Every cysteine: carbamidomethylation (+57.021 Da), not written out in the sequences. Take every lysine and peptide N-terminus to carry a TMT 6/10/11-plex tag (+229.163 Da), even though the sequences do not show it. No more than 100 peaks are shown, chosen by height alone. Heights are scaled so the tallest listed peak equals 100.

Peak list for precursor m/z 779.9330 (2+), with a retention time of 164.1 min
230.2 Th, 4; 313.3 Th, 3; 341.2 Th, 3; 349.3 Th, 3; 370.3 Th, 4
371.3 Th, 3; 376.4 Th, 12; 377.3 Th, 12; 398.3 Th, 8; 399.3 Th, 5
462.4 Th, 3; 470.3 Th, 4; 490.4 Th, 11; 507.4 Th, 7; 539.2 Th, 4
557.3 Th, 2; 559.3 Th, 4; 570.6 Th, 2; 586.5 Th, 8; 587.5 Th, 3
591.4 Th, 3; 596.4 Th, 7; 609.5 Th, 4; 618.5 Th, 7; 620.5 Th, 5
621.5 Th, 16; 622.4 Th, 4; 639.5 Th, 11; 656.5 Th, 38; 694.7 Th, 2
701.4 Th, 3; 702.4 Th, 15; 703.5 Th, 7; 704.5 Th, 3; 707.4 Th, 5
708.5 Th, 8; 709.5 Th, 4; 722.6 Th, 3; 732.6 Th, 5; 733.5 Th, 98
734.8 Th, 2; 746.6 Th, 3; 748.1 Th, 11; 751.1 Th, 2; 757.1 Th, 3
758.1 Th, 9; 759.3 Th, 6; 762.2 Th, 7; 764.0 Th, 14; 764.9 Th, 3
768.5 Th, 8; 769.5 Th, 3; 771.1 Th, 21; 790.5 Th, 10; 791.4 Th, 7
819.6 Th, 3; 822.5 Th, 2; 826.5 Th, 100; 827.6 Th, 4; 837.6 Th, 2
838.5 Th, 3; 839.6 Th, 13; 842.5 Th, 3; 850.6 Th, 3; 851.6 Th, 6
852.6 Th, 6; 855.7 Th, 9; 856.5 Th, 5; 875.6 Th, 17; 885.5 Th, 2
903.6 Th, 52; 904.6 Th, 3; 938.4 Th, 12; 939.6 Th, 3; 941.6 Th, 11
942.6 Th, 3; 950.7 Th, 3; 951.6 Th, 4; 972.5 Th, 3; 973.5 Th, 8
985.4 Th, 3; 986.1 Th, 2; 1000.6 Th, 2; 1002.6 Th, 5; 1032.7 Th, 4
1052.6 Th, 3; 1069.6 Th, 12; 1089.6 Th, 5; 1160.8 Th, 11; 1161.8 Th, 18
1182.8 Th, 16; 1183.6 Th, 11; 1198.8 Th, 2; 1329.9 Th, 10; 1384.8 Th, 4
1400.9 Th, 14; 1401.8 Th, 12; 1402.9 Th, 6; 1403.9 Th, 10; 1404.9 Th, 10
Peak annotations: 559.3: y4, 656.5: y5, 826.5: y7, 941.6: y8, 1069.6: y9, 1182.8: y10, 377.3: b1, 490.4: b2, 618.5: b3, 733.5: b4, 790.5: b5, 903.6: b6, 1000.6: b7, 1198.8: b9, 1384.8: b10, 639.5: y5-NH3, 376.4: y6-H2O++, 1052.6: y9-NH3, 349.3: a1, 875.6: a6, 771.1: p-H2O++, 791.4: b5 isotope, 827.6: y7 isotope, 904.6: b6 isotope, 942.6: y8 isotope, 1183.6: y10 isotope
Best hit: FLQDGLPPTWR
Probability: 0.99
Modifications: only the fixed ones; Chemical formula: C71[13C]4H112N17[15N]O18; Mass error: +0.5 ppm; Share of listed intensity explained: 52%; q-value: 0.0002; Protein: Mediator of RNA polymerase II transcription subunit 27 (MED27, Q6P2C8); Species: Homo sapiens; Residues whose order the peaks leave open: P8-T9

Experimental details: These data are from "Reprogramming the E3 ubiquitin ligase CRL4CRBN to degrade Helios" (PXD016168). Species sampled: Homo sapiens. Sample details: run type: fraction series; strain: Jurkat; material: cells; health: T-cell acute lymphoblastic leukemia cell line; time: 4 hours; tmt channels: vehicle (DMSO) x3, ALV1 1 µM, ALV2 1 µM; fraction: 20. The peptides result from digestion with trypsin. Run on Orbitrap Fusion Lumos, fragmented with CID. Expect fragment mass errors of up to 0.5 m/z.